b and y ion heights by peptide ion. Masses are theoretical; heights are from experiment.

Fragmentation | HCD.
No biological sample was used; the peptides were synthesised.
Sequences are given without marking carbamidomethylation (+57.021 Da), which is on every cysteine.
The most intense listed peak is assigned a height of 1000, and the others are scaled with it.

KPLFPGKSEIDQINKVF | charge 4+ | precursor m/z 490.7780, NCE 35
166.0863,1000 = y1 | 197.1284,115 = y3^2 |
226.1550,202 = b2 | 254.1499,20 = y4^2 |
265.1547,69 = y2 | 292.1837,6 = b5^2 |
310.6920,48 = y5^2 | 339.2391,355 = b3 |
374.7213,4 = y6^2 | 384.7420,15 = b7^2 |
393.2496,128 = y3 | 404.8923,7 = b11^3 |
428.2580,52 = b8^2 | 485.2732,17 = b13^3 |
486.3075,740 = b4 | 488.7767,7 = y8^2 |
492.7793,249 = b9^2 | 507.2926,433 = y4 |
541.2910,25 = y14^3 | 549.3213,166 = b10^2 |
553.2980,5 = y9^2 | 583.3602,32 = b5 |
596.8140,34 = y10^2 | 599.0086,22 = b16^3 |
606.8348,362 = b11^2 | 620.3766,100 = y5 |
640.3817,58 = b6 | 670.8641,115 = b12^2 |
748.4352,8 = y6 | 768.4767,49 = b7 |
784.4276,26 = b14^2 | 848.4750,10 = b15^2 |
984.5513,25 = b9 | 1097.6354,15 = b10 |
1212.6624,6 = b11

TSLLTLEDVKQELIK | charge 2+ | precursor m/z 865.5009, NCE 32
147.1128,369 = y1 | 189.0870,261 = b2 |
260.1969,279 = y2 | 302.1711,793 = b3 |
373.2809,162 = y3 | 415.2551,255 = b4 |
502.3235,135 = y4 | 516.3028,163 = b5 |
551.3112,31 = y9^2 | 607.8531,135 = y10^2 |
629.3868,61 = b6 | 630.3821,252 = y5 |
658.3770,396 = y11^2 | 679.3641,87 = b12^2 |
714.9191,473 = y12^2 | 735.9061,34 = b13^2 |
758.4771,308 = y6 | 771.4611,250 = y13^2 |
814.9771,88 = y14^2 | 857.5455,278 = y7 |
873.4564,88 = b8 | 972.5724,573 = y8 |
1101.6150,798 = y9 | 1214.6991,694 = y10 |
1228.6783,66 = b11 | 1315.7467,1000 = y11 |
1357.7209,129 = b12 | 1428.8308,258 = y12 |
1470.8051,117 = b13 | 1541.9149,33 = y13 |
1583.8890,39 = b14

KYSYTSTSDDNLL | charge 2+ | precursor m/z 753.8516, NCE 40
132.1019,665 = y1 | 245.1860,782 = y2 |
292.1656,728 = b2 | 379.1976,567 = b3 |
542.2609,691 = b4 | 643.3086,593 = b5 |
730.3406,431 = b6 | 831.3883,414 = b7 |
864.3945,75 = y8 | 918.4203,166 = b8 |
1033.4473,441 = b9 | 1148.4742,1000 = b10 |
1262.5172,451 = b11

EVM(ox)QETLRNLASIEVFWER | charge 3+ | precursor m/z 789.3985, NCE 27
175.1190,104 = y1 | 229.1183,73 = b2 |
304.1616,70 = y2 | 376.1537,60 = b3 |
489.7558,41 = y7^2 | 490.2408,261 = y3 |
502.2475,58 = b8^2 | 559.2690,192 = b9^2 |
615.8110,224 = b10^2 | 633.2549,20 = b5 |
637.3093,539 = y4 | 651.3295,94 = b11^2 |
694.8456,86 = b12^2 | 736.3777,563 = y5 |
751.3876,30 = b13^2 | 760.4044,151 = y12^2 |
815.9089,57 = b14^2 | 816.9465,116 = y13^2 |
865.4203,1000 = y6 | 867.4703,329 = y14^2 |
931.9916,280 = y15^2 | 978.5043,307 = y7 |
996.0209,352 = y16^2 | 1003.4877,30 = b8 |
1065.5364,923 = y8 | 1069.5386,357 = y17^2 |
1117.5306,70 = b9 | 1136.5735,493 = y9 |
1230.6147,24 = b10 | 1301.6519,78 = b11 |
1363.7004,49 = y11 | 1388.6838,62 = b12

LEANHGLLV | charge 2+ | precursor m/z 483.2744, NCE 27
118.0863,265 = y1 | 231.1703,277 = y2 |
243.1339,268 = b2 | 311.6508,42 = b6^2 |
314.1711,12 = b3 | 368.1928,134 = b7^2 |
424.7349,80 = b8^2 | 426.7323,5 = y8^2 |
428.2140,5 = b4 | 538.3348,45 = y5 |
565.2729,35 = b5 | 622.2944,171 = b6 |
652.3777,34 = y6 | 723.4148,426 = y7 |
735.3784,1000 = b7 | 848.4625,450 = b8 |
852.4574,218 = y8

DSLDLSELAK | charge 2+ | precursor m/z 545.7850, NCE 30
147.1128,214 = y1 | 203.0663,318 = b2 |
218.1499,101 = y2 | 316.1503,85 = b3 |
331.2340,87 = y3 | 431.1772,152 = b4 |
444.7555,76 = y8^2 | 460.2766,66 = y4 |
547.3086,440 = y5 | 660.3926,483 = y6 |
775.4196,1000 = y7 | 888.5037,317 = y8

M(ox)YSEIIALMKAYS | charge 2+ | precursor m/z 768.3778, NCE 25
106.0499,15 = y1 | 269.1132,371 = y2 |
311.1060,1000 = b2 | 398.1380,318 = b3 |
468.2453,600 = y4 | 527.1806,498 = b4 |
598.8063,100 = b10^2 | 599.2858,590 = y5 |
634.3249,513 = b11^2 | 640.2647,478 = b5 |
712.3698,363 = y6 | 715.8566,97 = b12^2 |
753.3488,235 = b6 | 783.4069,746 = y7 |
824.3859,251 = b7 | 896.4910,734 = y8 |
937.4699,294 = b8 | 1009.5751,269 = y9 |
1068.5104,190 = b9 | 1138.6177,193 = y10 |
1196.6053,38 = b10 | 1225.6497,467 = y11 |
1267.6425,335 = b11 | 1388.7130,52 = y12

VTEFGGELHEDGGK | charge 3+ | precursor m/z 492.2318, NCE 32
147.1128,271 = y1 | 201.1234,443 = b2 |
204.1343,88 = y2 | 261.1557,467 = y3 |
321.6457,78 = y6^2 | 330.1660,53 = b3 |
376.1827,329 = y4 | 378.1878,130 = y7^2 |
442.7090,42 = y8^2 | 471.2198,206 = y9^2 |
477.2344,27 = b4 | 499.7305,773 = y10^2 |
505.2253,299 = y5 | 573.2647,1000 = y11^2 |
637.7860,155 = y12^2 | 642.2842,526 = y6 |
688.3099,192 = y13^2 | 755.3682,297 = y7 |
884.4108,64 = y8 | 941.4323,152 = y9 |
998.4537,479 = y10 | 1145.5222,213 = y11

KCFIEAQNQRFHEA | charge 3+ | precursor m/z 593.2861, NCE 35
219.0975,193 = y2 | 289.1329,742 = b2 |
356.1565,906 = y3 | 436.2013,278 = b3 |
503.2249,180 = y4 | 515.2466,385 = y8^2 |
549.2853,1000 = b4 | 550.7653,478 = y9^2 |
615.2865,555 = y10^2 | 638.3168,720 = b10^2 |
659.3260,498 = y5 | 671.8286,556 = y11^2 |
678.3279,238 = b5 | 711.8510,691 = b11^2 |
749.3651,319 = b6 | 780.3804,580 = b12^2 |
787.3846,440 = y6 | 825.3781,720 = y13^2 |
901.4275,844 = y7 | 1029.4861,639 = y8 |
1100.5232,830 = y9 | 1229.5658,761 = y10 |
1342.6498,225 = y11

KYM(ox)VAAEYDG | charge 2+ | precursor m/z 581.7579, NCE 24
191.0663,705 = y2 | 292.1656,15 = b2 |
305.1569,28 = b5^2 | 340.6754,32 = b6^2 |
354.1296,294 = y3 | 405.1967,90 = b7^2 |
439.2010,85 = b3 | 483.1722,62 = y4 |
486.7284,49 = b8^2 | 538.2694,171 = b4 |
544.2419,72 = b9^2 | 554.2093,45 = y5 |
609.3065,252 = b5 | 625.2464,34 = y6 |
680.3436,366 = b6 | 724.3148,18 = y7 |
809.3862,1000 = b7 | 871.3502,3 = y8 |
972.4495,431 = b8 | 1087.4764,10 = b9